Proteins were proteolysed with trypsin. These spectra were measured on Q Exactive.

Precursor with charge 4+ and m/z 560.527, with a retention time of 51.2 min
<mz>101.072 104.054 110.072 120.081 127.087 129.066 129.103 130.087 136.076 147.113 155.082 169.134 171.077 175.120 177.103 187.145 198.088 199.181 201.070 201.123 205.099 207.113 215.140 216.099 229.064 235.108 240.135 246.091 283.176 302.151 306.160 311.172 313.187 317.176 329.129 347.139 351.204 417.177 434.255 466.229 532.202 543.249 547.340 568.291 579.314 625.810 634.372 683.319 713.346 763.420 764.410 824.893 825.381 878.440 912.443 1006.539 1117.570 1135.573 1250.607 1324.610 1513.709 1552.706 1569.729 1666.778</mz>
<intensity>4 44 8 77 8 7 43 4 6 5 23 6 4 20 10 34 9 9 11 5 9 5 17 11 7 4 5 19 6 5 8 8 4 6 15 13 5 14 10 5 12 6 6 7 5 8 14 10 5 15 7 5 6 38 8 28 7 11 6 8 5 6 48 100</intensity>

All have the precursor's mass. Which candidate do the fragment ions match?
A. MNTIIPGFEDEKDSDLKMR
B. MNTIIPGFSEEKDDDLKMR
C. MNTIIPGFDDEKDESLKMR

C fits best.

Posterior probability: 99%
Fragment matches:
  175.120 y1
  306.160 y2
  434.255 y3
  547.340 y4
  634.372 y5
  763.420 y6
  878.440 y7
  1006.539 y8
  1135.573 y9
  568.291 y9²⁺
  1250.607 y10
  625.810 y10²⁺
  683.319 y11²⁺
  1569.729 y13
  1666.778 y14
  246.091 b2
  347.139 b3
  1117.570 y9-H2O
  1552.706 y13-NH3
  824.893 y14-H2O²⁺
  825.381 y14-NH3²⁺
  229.064 b2-NH3
  329.129 b3-H2O
  127.087 PG-CO internal
  155.082 PG internal
  177.103 GF-CO internal
  187.145 TI-CO internal
  198.088 NT-H2O internal
  201.123 SL internal
  205.099 GF internal
  215.140 TI internal
  216.099 NT internal
  302.151 PGF internal
  417.177 PGFD internal
  532.202 PGFDD internal
  104.054 imm(M)
  120.081 imm(F)